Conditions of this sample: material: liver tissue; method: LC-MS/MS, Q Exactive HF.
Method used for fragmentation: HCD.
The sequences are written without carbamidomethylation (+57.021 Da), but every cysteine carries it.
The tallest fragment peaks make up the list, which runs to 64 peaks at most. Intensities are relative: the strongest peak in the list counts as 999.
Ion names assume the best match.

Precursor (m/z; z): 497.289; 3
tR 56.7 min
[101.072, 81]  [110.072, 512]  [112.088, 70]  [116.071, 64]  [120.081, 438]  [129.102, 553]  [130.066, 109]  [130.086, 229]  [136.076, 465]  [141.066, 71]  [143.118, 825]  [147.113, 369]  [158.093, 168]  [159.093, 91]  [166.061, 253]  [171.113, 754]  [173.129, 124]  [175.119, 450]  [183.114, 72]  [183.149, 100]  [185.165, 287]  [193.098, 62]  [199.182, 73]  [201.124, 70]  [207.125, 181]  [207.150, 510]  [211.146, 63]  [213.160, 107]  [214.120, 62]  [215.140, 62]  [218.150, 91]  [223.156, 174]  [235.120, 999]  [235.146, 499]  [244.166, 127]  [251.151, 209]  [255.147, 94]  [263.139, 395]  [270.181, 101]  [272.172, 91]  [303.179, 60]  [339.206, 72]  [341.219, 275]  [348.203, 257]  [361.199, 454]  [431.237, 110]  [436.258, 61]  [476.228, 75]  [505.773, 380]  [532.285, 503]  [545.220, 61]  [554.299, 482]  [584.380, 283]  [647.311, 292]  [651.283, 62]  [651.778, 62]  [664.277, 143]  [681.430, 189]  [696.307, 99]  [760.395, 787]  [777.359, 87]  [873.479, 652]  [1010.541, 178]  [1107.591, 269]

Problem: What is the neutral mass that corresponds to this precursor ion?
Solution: That works out to 1488.845 Da: (m/z − 1.00728) × 3.

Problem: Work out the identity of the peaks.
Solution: y1 at 175.119, y3 at 303.179, y5 at 431.237, y6 at 532.285, y7 at 647.311, y8 at 760.395, y9 at 873.479, y10 at 1010.541, y10++ at 505.773, y11 at 1107.591, y11++ at 554.299, b2 at 171.113, b3 at 270.181, y1-NH3 at 158.093, a2 at 143.118, LP-CO internal at 183.149, VL-CO internal at 185.165, PH-CO internal at 207.125, LP internal at 211.146, VL internal at 213.160, HI-CO internal at 223.156, PH internal at 235.120, HI internal at 251.151, LPH internal at 348.203, imm. H at 110.072, imm. R-NH3 at 112.088

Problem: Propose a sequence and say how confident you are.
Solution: VAVLPHILDTGAAGR
P(correct): 0.99

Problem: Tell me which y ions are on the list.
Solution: y1, y3, y5, y6, y7, y8, y9, y10 and y11.

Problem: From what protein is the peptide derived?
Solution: Protein disulfide-isomerase A6 (PDIA6, Q15084), residues 299 to 313.

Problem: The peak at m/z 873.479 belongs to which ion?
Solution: The ion y9 accounts for m/z 873.479: the last 9 residues (ILDTGAAGR), charge 1+.